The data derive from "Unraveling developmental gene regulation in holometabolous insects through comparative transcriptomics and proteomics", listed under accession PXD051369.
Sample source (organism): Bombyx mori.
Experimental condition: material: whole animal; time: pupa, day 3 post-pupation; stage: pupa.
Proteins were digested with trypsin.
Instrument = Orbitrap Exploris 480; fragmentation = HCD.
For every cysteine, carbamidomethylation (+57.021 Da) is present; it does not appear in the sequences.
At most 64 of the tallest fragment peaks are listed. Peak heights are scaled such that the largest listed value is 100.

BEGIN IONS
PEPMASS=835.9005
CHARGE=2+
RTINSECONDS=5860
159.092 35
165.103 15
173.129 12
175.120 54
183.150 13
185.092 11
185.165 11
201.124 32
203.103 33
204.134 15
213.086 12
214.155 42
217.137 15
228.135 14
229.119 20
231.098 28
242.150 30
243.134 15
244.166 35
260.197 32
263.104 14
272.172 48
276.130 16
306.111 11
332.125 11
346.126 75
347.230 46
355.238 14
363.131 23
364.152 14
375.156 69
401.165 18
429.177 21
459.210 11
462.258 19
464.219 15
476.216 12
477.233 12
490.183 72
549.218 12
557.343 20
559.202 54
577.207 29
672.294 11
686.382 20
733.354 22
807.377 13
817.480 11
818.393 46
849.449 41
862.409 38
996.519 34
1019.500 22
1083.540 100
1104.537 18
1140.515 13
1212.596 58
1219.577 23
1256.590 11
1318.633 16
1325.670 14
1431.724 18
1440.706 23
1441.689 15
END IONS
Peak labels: [(175.12, "y1"), (203.10, "a2"), (213.09, "b2-H2O"), (231.10, "b2"), (272.17, "y2"), (346.13, "b3"), (364.15, "internal ESF"), (459.21, "b4"), (477.23, "internal LESF"), (557.34, "y5"), (686.38, "y6"), (849.45, "y7"), (996.52, "y8"), (1083.54, "y9"), (1212.60, "y10"), (1325.67, "y11"), (1440.71, "y12")]
Top candidate: TEDLESFYETAIPR
Confidence: 99%
Elemental formula: C74H111N17O27
Calculated mass: 1669.7835 Da
Explained intensity: 36%
Bonds covered: 10 of 13
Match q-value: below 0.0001
Residues whose order the peaks leave open: T1-E2, T10-I12